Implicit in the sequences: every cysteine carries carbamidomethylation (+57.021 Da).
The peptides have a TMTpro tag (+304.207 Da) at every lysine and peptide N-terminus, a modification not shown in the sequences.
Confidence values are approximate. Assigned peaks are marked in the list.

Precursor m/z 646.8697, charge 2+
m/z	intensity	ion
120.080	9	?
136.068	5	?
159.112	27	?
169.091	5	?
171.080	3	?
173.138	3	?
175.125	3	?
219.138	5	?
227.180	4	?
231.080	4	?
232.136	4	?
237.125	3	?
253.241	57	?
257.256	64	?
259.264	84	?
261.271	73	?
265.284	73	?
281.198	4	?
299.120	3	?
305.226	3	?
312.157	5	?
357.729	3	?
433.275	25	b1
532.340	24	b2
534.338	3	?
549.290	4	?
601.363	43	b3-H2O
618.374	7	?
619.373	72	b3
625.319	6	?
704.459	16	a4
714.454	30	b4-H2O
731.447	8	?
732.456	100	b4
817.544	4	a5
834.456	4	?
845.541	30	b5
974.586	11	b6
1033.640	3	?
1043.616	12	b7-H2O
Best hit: QVSILESVN (prob. 99%)
Calculated monoisotopic mass: 1291.7308 Da; Precursor mass error: -4.6 ppm; Cleavages seen: 6 of 8; From protein: E3 UFM1-protein ligase 1 (Ufl1, A0A8C2LM00); Protein positions: 403-411; Measured neutral mass: 1291.725 Da; Cleavage: one end was not made by the enzyme; Residues the ladder does not order: S7-N9

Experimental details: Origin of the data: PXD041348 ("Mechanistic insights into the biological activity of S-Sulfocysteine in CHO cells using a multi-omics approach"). Derived from Cricetulus griseus. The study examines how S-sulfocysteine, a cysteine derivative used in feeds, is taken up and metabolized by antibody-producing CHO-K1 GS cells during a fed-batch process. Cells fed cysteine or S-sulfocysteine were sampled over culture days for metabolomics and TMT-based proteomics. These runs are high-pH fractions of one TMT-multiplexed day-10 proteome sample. Conditions of this sample: run type: fraction series; strain: CHO-K1 GS; material: cells; extract: tryptic peptides, high pH reversed-phase fraction; fraction: fraction 2. Cleaved with trypsin. Acquisition instrument: timsTOF Pro.